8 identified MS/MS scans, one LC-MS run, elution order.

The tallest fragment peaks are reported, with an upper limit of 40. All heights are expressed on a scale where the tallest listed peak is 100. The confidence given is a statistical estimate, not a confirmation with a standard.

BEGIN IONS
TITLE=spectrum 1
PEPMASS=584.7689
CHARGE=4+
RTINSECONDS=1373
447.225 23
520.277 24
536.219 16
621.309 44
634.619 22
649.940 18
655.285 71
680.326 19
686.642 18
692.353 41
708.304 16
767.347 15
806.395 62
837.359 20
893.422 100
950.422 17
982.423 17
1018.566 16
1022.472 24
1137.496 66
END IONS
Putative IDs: {"TIASPGHGIM[Oxidation]AM[Oxidation]DESNATC[Carbamidomethyl]GKR": 0.85, "other": 0.15}
PTMs: oxidation on M10, oxidation on M12 and carbamidomethylation on C19
Monoisotopic mass: 2335.0355 Da
Precursor neutral mass: 2335.046 Da
Annotation: 447.225 [y8++], 621.309 [y5], 655.285 [y18+++], 692.353 [y6], 806.395 [y7], 893.422 [y8], 950.422 [y18-CH4SO++], 982.423 [y18++], 1022.472 [y9], 1137.496 [y10]

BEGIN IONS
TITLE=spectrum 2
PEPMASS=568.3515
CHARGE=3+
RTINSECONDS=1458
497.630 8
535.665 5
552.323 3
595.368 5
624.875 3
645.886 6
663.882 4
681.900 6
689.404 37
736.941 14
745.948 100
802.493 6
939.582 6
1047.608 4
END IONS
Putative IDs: {"VILSTHLGRPKGVTPK": 0.90}
PTMs: none
Monoisotopic mass: 1702.0254 Da
Precursor neutral mass: 1702.033 Da
Annotation: 595.368 [y11++], 645.886 [y12++], 689.404 [y13++], 736.941 [y14-H2O++], 745.948 [y14++], 802.493 [y15++], 939.582 [y9]

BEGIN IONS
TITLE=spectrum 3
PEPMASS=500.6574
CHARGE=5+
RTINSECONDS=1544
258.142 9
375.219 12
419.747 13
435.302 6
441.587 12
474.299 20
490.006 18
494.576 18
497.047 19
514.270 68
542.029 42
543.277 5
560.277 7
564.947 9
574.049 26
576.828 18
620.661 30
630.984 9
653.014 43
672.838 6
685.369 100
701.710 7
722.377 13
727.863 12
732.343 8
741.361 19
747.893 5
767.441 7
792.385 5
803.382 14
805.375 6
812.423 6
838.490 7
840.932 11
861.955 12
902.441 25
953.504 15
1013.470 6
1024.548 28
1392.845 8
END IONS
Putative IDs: {"STEQPPHVEGDAVKADAGHVVVEK": 0.99}
PTMs: none
Monoisotopic mass: 2498.2401 Da
Precursor neutral mass: 2498.251 Da
Annotation: 258.142 [y2-H2O], 375.219 [y3], 419.747 [y8++], 441.587 [y13+++], 474.299 [y4], 497.047 [parent-H2O^5], 576.828 [y11++], 620.661 [y18+++], 653.014 [y19+++], 685.369 [y20+++], 747.893 [y15++], 767.441 [y7], 812.423 [y16++], 838.490 [y8], 861.955 [y17++], 953.504 [y9], 1013.470 [b20++], 1024.548 [y10]

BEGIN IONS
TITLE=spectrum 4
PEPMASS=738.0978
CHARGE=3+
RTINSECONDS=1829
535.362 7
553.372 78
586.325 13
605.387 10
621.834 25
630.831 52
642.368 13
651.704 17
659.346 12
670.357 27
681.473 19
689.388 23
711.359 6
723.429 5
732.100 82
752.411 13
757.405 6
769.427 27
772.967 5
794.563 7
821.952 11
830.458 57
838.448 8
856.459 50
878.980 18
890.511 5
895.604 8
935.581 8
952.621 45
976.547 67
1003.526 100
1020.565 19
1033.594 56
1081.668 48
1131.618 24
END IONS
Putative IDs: {"SPSRIEVSFKEGTLKPPVIK": 0.99}
PTMs: none
Monoisotopic mass: 2211.2627 Da
Precursor neutral mass: 2211.272 Da
Annotation: 553.372 [y5], 605.387 [y11++], 621.834 [b11-H2O++], 630.831 [b11++], 659.346 [b12++], 670.357 [b6], 681.473 [y6], 732.100 [parent-H2O+++], 752.411 [b7-NH3], 757.405 [b14-H2O++], 769.427 [b7], 794.563 [y7], 821.952 [b15-NH3++], 830.458 [b15++], 838.448 [b8-H2O], 856.459 [b8], 878.980 [b16++], 895.604 [y8], 935.581 [y9-NH3], 952.621 [y9], 1003.526 [b9], 1033.594 [b19++], 1081.668 [y10], 1131.618 [b10]

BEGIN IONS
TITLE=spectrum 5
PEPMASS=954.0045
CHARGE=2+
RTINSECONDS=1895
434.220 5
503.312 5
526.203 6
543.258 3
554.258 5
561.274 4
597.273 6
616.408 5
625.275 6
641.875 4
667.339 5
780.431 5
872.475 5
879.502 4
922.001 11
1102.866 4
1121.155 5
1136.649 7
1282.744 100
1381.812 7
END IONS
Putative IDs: {"YTGGM[Oxidation]VPDVNQIIVKEK": 0.90}
PTMs: oxidation on M5
Monoisotopic mass: 1905.9870 Da
Precursor neutral mass: 1905.994 Da
Annotation: 526.203 [b5], 554.258 [internal-PDVNQ], 561.274 [b6-CH4SO], 597.273 [a6], 616.408 [y5], 625.275 [b6], 641.875 [y11++], 872.475 [y16++], 1282.744 [y11], 1381.812 [y12]

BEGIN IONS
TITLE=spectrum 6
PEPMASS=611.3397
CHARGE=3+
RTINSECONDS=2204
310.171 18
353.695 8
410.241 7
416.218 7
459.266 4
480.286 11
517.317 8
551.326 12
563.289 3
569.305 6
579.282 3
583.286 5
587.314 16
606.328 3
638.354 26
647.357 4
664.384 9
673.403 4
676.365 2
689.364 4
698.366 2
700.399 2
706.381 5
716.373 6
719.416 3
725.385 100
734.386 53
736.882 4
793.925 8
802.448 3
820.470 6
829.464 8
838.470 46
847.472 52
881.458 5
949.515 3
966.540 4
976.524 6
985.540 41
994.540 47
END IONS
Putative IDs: {"SSGVKQFLFISSAGIYK": 0.99}
PTMs: none
Monoisotopic mass: 1830.9880 Da
Precursor neutral mass: 1830.997 Da
Annotation: 480.286 [y4], 517.317 [internal-KQFL], 551.326 [y5], 569.305 [b6-H2O], 587.314 [b6], 638.354 [y6], 716.373 [b7-H2O], 725.385 [y7], 734.386 [b7], 838.470 [y8], 847.472 [b8], 966.540 [a9], 976.524 [b9-H2O], 985.540 [y9], 994.540 [b9]

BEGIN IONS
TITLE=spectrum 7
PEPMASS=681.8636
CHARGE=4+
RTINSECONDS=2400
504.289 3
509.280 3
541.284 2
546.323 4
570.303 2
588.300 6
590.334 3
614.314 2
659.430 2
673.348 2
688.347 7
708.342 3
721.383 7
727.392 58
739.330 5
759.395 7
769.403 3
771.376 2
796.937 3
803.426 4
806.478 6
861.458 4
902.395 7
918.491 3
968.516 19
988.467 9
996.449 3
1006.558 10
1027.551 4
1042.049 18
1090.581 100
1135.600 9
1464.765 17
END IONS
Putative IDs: {"SLMNVPFTLEKSELEAEFIKEAAK": 0.90}
PTMs: none
Monoisotopic mass: 2723.4092 Da
Precursor neutral mass: 2723.425 Da
Annotation: 546.323 [y5], 588.300 [internal-PFTLE], 727.392 [y19+++], 771.376 [b7-H2O], 796.937 [y14++], 806.478 [y7], 861.458 [y15++], 918.491 [y8-NH3], 968.516 [y17++], 1006.558 [y9], 1042.049 [y18++], 1090.581 [y19++], 1135.600 [y10], 1464.765 [y13]

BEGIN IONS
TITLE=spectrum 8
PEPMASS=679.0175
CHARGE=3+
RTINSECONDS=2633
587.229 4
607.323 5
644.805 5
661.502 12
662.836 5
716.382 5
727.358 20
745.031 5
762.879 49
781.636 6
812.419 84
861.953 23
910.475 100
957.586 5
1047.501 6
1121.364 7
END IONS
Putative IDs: {"TNPVVAEIFSLMSRDEAR": 0.90}
PTMs: none
Monoisotopic mass: 2034.0204 Da
Precursor neutral mass: 2034.031 Da
Annotation: 607.323 [y16+++], 662.836 [y11++], 727.358 [y12++], 762.879 [y13++], 812.419 [y14++], 861.953 [y15++], 910.475 [y16++], 1047.501 [y9-NH3]

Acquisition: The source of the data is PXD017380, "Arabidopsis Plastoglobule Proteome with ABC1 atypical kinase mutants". The sample material stems from Arabidopsis thaliana. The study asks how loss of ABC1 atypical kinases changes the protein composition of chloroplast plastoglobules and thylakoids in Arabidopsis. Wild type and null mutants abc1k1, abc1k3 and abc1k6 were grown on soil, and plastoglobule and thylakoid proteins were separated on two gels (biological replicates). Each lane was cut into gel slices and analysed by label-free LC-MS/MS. Experimental condition: strain: Col-0; time: 2.5 weeks growth; medium: soil, 16 hour photoperiod. Protein cleavage by trypsin. Data acquired on Q Exactive.